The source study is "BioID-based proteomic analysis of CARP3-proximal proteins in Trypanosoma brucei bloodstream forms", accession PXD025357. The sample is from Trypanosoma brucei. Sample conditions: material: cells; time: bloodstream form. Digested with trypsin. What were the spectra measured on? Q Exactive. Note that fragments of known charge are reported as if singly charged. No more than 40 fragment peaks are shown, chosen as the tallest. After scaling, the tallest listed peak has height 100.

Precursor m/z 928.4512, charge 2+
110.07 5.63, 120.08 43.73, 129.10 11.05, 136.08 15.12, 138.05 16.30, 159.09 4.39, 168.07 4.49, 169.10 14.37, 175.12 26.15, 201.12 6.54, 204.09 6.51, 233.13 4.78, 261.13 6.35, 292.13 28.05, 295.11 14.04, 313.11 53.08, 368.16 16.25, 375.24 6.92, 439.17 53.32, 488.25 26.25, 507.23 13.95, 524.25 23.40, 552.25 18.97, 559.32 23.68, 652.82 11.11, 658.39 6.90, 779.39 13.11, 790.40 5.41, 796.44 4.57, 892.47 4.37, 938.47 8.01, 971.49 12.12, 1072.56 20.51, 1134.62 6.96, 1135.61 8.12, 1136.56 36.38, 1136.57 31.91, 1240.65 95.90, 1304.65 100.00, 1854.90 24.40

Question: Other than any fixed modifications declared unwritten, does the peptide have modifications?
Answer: Yes. The peptide carries the following: oxidation on M4 and oxidation on M9.

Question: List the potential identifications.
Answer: SGFM[+15.9949]LPAPM[+15.9949]LTSTDVTR, probability 99%

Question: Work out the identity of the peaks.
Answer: 120.08 -> immonium F, 169.10 -> internal-PA, 175.12 -> y1+, 201.12 -> internal-VT, 233.13 -> internal-M[+15.9949]L-CO, 261.13 -> internal-M[+15.9949]L, 292.13 -> b3+, 375.24 -> y3+, 439.17 -> b4+, 488.25 -> b5-CH4SO+, 524.25 -> a5+, 552.25 -> b5+, 652.82 -> y12++, 779.39 -> y7+, 892.47 -> y8+, 1072.56 -> y10-CH4SO+, 1136.56 -> y10+, 1240.65 -> y12-CH4SO+, 1304.65 -> y12+